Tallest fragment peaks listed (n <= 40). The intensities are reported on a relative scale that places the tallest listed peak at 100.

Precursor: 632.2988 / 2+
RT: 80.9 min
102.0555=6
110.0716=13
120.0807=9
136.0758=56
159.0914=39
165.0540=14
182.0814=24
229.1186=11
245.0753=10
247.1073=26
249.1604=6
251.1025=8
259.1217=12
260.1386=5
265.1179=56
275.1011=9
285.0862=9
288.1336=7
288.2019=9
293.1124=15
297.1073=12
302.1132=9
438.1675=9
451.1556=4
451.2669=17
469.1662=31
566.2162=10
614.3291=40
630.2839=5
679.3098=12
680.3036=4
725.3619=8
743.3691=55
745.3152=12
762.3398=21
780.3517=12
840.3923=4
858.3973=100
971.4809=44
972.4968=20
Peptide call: EYLDEYYRL (confidence 99%)
Modified residues: none | Calculated mass: 1262.5819 Da | Explained intensity: 57% | Backbone bonds with an ion: 6 of 8 | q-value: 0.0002 | Source protein: Protein KRI1 homolog (KRI1, Q8N9T8) | Location: 502-510 | Taxon: Homo sapiens | Observed mass: 1262.583 Da | Residues whose order the peaks leave open: E1-Y2, R8-L9
Annotation: 858.3973 y6 | 265.1179 a2 | 136.0758 Y immonium | 743.3691 y5 | 971.4809 y7 | 614.3291 y4 | 451.2669 y3 | 293.1124 b2 | 229.1186 internal LD | 245.0753 internal DE | 275.1011 b2-H2O | 288.2019 y2 | 725.3619 y5-H2O | 102.0555 a1 | 840.3923 y6-H2O

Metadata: Organism(s): Homo sapiens. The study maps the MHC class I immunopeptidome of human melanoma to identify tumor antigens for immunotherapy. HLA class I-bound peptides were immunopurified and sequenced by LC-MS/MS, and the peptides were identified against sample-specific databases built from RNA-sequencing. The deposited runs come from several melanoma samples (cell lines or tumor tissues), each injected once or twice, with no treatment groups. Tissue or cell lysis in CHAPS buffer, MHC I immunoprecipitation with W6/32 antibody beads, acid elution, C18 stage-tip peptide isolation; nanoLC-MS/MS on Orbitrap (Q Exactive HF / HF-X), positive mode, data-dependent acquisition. Recorded for this sample: extract: MHC class I immunoprecipitated peptides. Keep in mind that nobody digested this sample with a protease before measuring it.